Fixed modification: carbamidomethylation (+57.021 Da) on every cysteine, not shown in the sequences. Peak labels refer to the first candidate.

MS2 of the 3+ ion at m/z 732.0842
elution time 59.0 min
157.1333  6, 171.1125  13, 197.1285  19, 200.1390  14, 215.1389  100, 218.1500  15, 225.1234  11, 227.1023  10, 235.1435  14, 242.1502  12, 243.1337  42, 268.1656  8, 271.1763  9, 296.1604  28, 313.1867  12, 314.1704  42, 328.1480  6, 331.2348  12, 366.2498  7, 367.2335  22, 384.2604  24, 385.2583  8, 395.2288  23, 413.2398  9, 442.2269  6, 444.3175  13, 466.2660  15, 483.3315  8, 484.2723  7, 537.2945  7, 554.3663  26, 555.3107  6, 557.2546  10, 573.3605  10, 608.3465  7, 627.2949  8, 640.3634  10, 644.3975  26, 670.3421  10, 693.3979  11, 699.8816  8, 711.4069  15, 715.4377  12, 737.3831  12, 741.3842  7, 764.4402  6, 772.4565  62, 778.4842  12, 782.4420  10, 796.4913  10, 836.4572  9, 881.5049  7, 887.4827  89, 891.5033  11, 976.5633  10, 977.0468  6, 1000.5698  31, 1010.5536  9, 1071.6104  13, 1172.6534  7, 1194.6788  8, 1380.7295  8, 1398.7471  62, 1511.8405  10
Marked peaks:
internal AV: 171.11
y2-H2O+: 200.14
a2+: 215.14
y2+: 218.15
b2-H2O+: 225.12
internal PE: 227.10
internal AVA: 242.15
b2+: 243.13
internal AAK: 271.18
b3-H2O+: 296.16
internal AVAA: 313.19
b3+: 314.17
internal PET: 328.15
y3+: 331.23
internal AAKL: 384.26
b4-H2O+: 395.23
b4+: 413.24
y4+: 444.32
b5-H2O+: 466.27
b5+: 484.27
b6+: 555.31
y5+: 573.36
internal PETALD: 627.29
y6+: 644.40
y14++: 699.88
y7+: 715.44
y8+: 772.46
b8-H2O+: 778.48
b8+: 796.49
y9+: 887.48
y18++: 891.50
y20++: 976.56
y10+: 1000.57
y11+: 1071.61
y12+: 1172.65
b12+: 1194.68
y14-H2O+: 1380.73
y14+: 1398.75
y15+: 1511.84
Suggested sequence: EIAVAAKLPETALDGAAELLAK [99%]
Modified residues: none; Molecular formula: C98H168N24O32; Share of listed intensity explained: 76%; Bonds covered: 18 of 21; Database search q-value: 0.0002; Source protein: Succinate--CoA ligase [ADP-forming] subunit beta (sucC, Q0RRK0); Species: Frankia alni; Measured neutral mass: 2193.231 Da

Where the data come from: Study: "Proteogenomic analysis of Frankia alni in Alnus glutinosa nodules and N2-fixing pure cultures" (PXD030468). The sample analysed here came from Frankia alni. Sample details: strain: ACN14a. The digestion used trypsin. Measurements were performed with Q Exactive HF as the instrument.